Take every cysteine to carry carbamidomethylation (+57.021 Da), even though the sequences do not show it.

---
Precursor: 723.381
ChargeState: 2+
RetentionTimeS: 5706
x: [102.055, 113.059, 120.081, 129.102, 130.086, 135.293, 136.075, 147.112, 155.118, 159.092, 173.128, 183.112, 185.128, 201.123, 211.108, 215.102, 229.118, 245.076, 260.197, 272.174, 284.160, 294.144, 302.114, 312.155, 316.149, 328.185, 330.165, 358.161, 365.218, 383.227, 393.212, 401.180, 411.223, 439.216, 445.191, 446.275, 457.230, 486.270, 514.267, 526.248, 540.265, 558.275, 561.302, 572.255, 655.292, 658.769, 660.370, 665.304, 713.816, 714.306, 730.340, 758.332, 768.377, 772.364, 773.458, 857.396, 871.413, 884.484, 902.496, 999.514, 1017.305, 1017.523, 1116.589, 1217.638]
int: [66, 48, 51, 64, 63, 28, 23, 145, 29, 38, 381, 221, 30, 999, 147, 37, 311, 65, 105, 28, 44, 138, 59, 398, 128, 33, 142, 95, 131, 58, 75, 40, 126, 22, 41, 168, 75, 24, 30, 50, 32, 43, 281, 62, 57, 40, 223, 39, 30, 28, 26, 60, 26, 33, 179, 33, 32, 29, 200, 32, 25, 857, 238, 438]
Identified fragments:
ion	m/z
y1 +K	147.112
y2 +I	260.197
y3 +W	446.275
y4 +D	561.302
y5 +V	660.370
y6 +L	773.458
y7 +E	902.496
y8 +D	1017.523
y9 +V	1116.589
y10 +T	1217.638
b2 +EV	229.118
b3 +T	330.165
y1-H2O	129.102
y1-NH3	130.086
y7-H2O	884.484
y8-H2O	999.514
b2-H2O	211.108
b3-H2O	312.155
b4-H2O	411.223
b5-H2O	526.248
b6-H2O	655.292
b7-H2O	768.377
a1	102.055
a2	201.123
internal-VD	215.102
internal-DE	245.076
internal-DW	302.114
internal-TVD	316.149
internal-LVD	328.185
internal-DEL	358.161
internal-VDW	401.180
internal-TVDE	445.191
internal-VDEL	457.230
internal-LVDW	514.267
imm. W	159.092
Candidate: EVTVDELVDWIK (prob. 99%)
PTMs: none | Chemical formula: C66H104N14O22 | Intensity explained: 77% | Cleavages seen: 10 of 11 | Residues whose order the peaks leave open: E1-V2

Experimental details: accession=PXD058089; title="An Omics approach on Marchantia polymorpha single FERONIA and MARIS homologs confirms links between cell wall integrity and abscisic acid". The sample analysed here came from Marchantia polymorpha. Sample conditions: run type: fraction series; material: thallus with rhizoids; pooled conditions: Tak-1, Tak-2, Mpfer-1, Mpmri-1; extract: strong cation exchange fractionation; fraction: SCX fraction 7. Proteins were proteolysed with trypsin. Instrument: Q Exactive Plus, HCD.